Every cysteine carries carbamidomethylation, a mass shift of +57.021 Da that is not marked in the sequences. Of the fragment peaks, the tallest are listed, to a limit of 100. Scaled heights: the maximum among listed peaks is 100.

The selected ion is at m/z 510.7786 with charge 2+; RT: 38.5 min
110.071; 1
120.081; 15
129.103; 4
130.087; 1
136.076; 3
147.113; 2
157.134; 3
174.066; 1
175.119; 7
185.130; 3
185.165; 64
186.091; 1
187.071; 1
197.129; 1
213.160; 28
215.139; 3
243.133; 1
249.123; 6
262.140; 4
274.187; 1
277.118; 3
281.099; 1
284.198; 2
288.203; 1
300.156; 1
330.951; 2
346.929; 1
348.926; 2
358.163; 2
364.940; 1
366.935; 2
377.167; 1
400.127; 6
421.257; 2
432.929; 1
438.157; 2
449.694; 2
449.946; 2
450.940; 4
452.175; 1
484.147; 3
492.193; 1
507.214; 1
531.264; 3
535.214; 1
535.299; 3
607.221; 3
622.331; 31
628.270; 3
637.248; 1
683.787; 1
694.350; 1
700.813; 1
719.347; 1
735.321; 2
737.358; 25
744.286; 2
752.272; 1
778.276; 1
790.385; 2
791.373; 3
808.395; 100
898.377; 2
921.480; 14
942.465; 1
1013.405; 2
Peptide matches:
  VLADSNFVR | 0.99
PTMs: none | Chemical formula: C45H73N13O14 | Precursor mass error: +2.6 ppm | Matched intensity: 76% | Backbone bonds with an ion: 8 of 8 | Measured neutral mass: 1019.543 Da
Labelled peaks: 120.08 = imm F | 157.13 = internal-LA-CO | 175.12 = y(1) | 185.13 = internal-LA | 185.17 = a(2) | 187.07 = internal-AD | 213.16 = b(2) | 274.19 = y(2) | 284.20 = b(3) | 300.16 = internal-LAD | 421.26 = y(3) | 535.30 = y(4) | 622.33 = y(5) | 719.35 = y(6)-H2O | 737.36 = y(6) | 790.39 = y(7)-H2O | 791.37 = y(7)-NH3 | 808.40 = y(7) | 921.48 = y(8)

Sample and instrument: The sample was sourced from Homo sapiens. How were the ions fragmented? By HCD.